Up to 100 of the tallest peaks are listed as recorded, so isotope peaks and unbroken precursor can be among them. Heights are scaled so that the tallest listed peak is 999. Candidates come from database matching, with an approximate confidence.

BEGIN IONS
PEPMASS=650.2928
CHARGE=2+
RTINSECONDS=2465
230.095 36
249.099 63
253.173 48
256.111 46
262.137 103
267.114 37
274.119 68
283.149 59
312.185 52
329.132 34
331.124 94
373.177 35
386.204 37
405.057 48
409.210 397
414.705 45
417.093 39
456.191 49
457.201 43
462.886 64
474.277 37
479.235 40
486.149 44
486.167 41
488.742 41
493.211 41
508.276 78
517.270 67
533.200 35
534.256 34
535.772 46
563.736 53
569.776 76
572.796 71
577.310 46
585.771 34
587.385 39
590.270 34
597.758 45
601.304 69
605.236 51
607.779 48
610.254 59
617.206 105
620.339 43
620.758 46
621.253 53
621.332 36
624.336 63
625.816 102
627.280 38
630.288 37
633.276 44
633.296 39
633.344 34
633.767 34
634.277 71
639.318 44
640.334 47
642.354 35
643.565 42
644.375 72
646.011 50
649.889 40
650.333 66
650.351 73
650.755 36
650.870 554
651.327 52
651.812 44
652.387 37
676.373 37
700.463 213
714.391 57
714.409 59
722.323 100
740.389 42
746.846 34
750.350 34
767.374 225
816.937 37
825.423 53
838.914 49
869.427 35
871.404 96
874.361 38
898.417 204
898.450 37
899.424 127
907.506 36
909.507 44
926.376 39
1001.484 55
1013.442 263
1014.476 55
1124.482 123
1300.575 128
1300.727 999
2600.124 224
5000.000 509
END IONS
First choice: ASQDMQMVFDK 99%
Formula: C54H86N14O19S2
Matched intensity: 19%
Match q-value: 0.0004
Neutral mass: 1298.571 Da
Order taken from the database: A1-Q3, D10-K11
Fragment matches: y2 +DK (262.137); y3 +F (409.210); y4 +V (508.276); y5 +M (639.318); y6 +Q (767.374); y7 +M (898.417); y8 +D (1013.442); b5 (533.200); y6-NH3 (750.350); y9-NH3 (1124.482); y7 isotope (899.424)

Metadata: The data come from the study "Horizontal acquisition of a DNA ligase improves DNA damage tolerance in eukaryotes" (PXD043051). The material is from Adineta vaga. Conditions of this sample: material: whole animal soluble protein extract. The protein sample was treated with trypsin for digestion. The experiment used timsTOF Pro as its mass spectrometer.